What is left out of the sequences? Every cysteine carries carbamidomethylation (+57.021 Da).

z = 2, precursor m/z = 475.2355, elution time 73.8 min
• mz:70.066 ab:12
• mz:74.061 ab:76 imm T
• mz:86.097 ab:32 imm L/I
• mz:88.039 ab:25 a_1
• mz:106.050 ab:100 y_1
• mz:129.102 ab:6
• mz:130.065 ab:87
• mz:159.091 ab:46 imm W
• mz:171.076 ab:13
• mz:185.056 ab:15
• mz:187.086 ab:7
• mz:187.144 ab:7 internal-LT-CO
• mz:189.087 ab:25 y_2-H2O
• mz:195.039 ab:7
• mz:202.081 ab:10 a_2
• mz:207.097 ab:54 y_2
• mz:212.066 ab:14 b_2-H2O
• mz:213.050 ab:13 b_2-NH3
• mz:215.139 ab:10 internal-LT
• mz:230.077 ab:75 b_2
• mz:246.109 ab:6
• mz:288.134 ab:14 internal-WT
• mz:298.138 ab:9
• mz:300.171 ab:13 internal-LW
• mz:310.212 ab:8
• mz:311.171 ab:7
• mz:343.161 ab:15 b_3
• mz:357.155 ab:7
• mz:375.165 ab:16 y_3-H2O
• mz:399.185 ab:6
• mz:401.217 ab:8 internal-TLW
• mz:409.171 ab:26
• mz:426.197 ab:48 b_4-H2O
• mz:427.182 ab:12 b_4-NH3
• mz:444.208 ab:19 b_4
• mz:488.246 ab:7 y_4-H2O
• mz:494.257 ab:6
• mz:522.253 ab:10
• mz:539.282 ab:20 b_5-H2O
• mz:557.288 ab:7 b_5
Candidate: DNLTLWTS
ID confidence: 99%
Molecular formula: C42H64N10O15; Calculated monoisotopic mass: 948.4553 Da; Precursor mass error: +1.2 ppm; Share of listed intensity explained: 74%; Backbone bonds with an ion: 6 of 7; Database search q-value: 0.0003; Peptide ends: one end was not made by the enzyme; Order not shown by the fragments: D1-N2

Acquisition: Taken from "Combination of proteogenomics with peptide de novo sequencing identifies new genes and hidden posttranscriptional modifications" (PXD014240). The sample was prepared from Sordaria macrospora. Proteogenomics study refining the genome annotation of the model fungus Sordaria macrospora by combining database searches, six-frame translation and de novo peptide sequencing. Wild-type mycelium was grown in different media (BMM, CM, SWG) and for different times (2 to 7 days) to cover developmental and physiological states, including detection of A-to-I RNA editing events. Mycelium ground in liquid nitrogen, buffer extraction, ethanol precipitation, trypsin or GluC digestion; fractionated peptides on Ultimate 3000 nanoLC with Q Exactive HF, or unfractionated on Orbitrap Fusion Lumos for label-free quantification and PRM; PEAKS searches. Sample details: strain: R19027 (wild type); genotype: wild type; genome: PRJNA391581; material: mycelium; time: 7 days; medium: BMM liquid medium; method: trypsin digestion, pH 8. Digestion of the proteins employed trypsin.